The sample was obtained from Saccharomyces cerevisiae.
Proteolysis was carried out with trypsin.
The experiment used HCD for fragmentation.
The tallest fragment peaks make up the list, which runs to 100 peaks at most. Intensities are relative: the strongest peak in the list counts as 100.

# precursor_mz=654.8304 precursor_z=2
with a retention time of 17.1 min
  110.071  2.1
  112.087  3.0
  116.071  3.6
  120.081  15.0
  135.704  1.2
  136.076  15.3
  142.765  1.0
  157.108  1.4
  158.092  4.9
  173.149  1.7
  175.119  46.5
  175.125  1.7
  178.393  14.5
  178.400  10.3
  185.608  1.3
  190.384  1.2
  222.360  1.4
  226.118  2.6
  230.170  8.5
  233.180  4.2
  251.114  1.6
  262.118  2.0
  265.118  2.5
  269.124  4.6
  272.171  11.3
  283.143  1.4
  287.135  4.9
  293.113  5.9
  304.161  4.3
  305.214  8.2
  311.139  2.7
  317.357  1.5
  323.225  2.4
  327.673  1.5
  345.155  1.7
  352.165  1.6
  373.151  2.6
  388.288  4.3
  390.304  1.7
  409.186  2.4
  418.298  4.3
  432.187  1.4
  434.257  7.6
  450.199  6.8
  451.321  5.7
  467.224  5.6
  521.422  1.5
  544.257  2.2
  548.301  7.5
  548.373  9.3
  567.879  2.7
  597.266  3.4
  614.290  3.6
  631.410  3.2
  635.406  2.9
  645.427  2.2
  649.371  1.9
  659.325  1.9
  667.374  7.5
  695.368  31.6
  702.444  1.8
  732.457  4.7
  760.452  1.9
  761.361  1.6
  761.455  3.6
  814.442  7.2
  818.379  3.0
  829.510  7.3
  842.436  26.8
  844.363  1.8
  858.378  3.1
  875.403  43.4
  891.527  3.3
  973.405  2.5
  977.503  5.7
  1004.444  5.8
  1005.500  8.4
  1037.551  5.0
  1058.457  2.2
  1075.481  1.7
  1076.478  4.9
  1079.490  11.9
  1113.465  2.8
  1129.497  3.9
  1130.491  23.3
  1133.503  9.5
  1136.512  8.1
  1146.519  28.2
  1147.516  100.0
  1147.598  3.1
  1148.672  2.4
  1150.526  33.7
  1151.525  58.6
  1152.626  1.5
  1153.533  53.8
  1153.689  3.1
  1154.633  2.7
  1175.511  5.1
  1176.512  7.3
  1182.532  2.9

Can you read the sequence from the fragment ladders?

Since the precursor at m/z 654.8304 has charge 2+, its neutral mass is 1307.646 Da.

Beginning at water plus a proton (19.018), read the y ions from the C-terminus:
y1 175.119: +156.101 = R
y2 304.161: +129.042 = E
y3 467.224: +163.063 = Y
y4 614.290: +147.066 = F
y5 761.361: +147.071 = F
y6 818.379: +57.018 = G
y7 875.403: +57.024 = G
What is left from the last y ion to MH+: 433.25 = E with the terminal +304.21

b ions, from the N-terminus, starting at a proton (1.007):
b1 434.257: +433.250 = E with the terminal +304.21
b(n) 548.301: +114.044 = perhaps N, or G + G
b(n) 695.368: +147.067 = F
b(n) 842.436: +147.068 = F
b(n) 1005.500: +163.064 = Y
(MH+ - H2O) less the final b ion: 285.14 = a gap, perhaps E + R, or V + W

The match is [+304.2071]-EGGFFYER (calculated mass 1307.647 Da).

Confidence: very high, 99%
Peak assignments: 175.119 is y_1; 304.161 is y_2; 467.224 is y_3; 614.290 is y_4; 761.361 is y_5; 818.379 is y_6; 875.403 is y_7; 434.257 is b_1; 548.301 is b_3; 695.368 is b_4; 842.436 is b_5; 1005.500 is b_6; 157.108 is y_1-H2O; 158.092 is y_1-NH3; 287.135 is y_2-NH3; 450.199 is y_3-NH3; 597.266 is y_4-NH3; 858.378 is y_7-NH3; 667.374 is a_4; 814.442 is a_5; 977.503 is a_6; 262.118 is internal-GGF; 352.165 is internal-GFF; 409.186 is internal-GGFF; 112.087 is imm R-NH3; 120.081 is imm F; 136.076 is imm Y; 305.214 is whole tag